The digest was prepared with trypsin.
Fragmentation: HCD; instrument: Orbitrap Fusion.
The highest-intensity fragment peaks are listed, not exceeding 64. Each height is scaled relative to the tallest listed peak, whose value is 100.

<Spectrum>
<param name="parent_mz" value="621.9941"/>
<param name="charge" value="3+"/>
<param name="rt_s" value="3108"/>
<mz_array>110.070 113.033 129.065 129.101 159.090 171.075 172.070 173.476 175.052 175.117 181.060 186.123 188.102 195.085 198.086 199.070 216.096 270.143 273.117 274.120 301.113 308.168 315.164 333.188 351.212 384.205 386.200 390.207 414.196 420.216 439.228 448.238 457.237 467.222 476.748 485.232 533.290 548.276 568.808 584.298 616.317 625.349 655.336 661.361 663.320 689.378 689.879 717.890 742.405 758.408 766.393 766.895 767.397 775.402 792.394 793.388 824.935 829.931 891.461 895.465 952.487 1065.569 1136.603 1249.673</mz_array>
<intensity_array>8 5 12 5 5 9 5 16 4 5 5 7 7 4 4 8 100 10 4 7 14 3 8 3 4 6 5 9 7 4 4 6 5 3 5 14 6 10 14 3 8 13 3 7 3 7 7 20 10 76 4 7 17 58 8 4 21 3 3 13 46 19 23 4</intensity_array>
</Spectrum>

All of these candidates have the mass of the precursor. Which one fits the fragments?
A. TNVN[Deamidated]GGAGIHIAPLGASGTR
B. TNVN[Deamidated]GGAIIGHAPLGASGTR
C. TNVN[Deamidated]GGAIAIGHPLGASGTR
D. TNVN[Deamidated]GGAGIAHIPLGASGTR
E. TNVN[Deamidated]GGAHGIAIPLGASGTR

Selected: C, TNVN[Deamidated]GGAIAIGHPLGASGTR.

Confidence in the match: confident
Ion assignments: 110.07 = Imm-H | 129.07 = GA internal | 175.12 = y1 | 188.10 = a2 | 195.09 = GH internal | 198.09 = b2-H2O | 199.07 = b2-NH3 | 216.10 = b2 | 273.12 = GASG internal | 301.11 = N[Deamidated]GGA internal | 308.17 = IGH internal | 315.16 = b3 | 333.19 = y3 | 420.22 = y4 | 439.23 = y9-H2O++ | 448.24 = y9++ | 476.75 = y10++ | 533.29 = y11++ | 548.28 = y6 | 568.81 = y12++ | 616.32 = precursor-NH3+++ | 625.35 = y13++ | 661.36 = y7 | 689.38 = y15++ | 689.88 = y15++ isotope | 717.89 = y16++ | 758.41 = y8 | 766.39 = b17++ | 766.90 = y17-NH3++ | 775.40 = y17++ | 824.94 = y18++ | 895.47 = y9 | 952.49 = y10 | 1065.57 = y11 | 1136.60 = y12